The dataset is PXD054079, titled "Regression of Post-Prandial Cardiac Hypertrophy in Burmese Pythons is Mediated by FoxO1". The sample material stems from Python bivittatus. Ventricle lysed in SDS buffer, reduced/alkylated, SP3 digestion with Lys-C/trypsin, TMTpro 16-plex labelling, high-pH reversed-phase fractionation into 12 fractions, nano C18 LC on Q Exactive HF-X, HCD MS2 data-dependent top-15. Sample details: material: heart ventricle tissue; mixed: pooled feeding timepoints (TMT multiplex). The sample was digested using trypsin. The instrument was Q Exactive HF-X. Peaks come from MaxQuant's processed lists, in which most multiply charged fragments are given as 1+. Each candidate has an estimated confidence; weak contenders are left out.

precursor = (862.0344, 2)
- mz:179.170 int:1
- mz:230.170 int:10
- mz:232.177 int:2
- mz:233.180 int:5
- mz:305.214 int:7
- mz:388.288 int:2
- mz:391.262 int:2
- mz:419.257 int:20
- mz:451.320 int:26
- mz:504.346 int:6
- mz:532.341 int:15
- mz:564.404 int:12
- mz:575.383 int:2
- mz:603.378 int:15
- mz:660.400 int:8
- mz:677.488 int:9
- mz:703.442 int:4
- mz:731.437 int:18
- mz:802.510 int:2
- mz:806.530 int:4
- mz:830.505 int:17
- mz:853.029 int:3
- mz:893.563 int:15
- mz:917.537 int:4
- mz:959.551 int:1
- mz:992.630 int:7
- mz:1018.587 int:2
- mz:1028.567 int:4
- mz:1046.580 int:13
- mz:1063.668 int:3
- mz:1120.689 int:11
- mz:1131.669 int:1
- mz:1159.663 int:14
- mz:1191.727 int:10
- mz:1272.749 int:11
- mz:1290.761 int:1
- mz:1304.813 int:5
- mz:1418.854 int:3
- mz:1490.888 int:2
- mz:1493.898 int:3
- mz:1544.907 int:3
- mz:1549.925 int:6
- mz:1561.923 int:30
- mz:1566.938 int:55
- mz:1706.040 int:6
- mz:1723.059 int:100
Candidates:
1. (+304.21)-NLAGAVSELLK(+304.21) 99%
Formula: C65[13C]14H137N15[15N]4O22 | Theoretical neutral mass: 1722.0537 Da | Mass error: +0.3 ppm | Bond coverage: 10 of 10 | Observed mass: 1722.054 Da | Residues the ladder does not order: none
Matched peaks: 1723.06 = parent, 451.32 = y1, 419.26 = b1, 731.44 = b5, 830.51 = b6, 603.38 = b3, 893.56 = y5, 532.34 = b2, 1159.66 = b9, 1046.58 = b8, 564.40 = y2, 1120.69 = y8, 1272.75 = b10, 1191.73 = y9, 677.49 = y3, 660.40 = b4, 992.63 = y6, 305.21 = tag ion, 504.35 = a2, 1304.81 = y10, 917.54 = b7, 1028.57 = b8-H2O, 806.53 = y4, 703.44 = a5, 1063.67 = y7, 853.03 = parent-H2O++, 802.51 = a6, 391.26 = a1, 1018.59 = a8, 575.38 = a3, 1131.67 = a9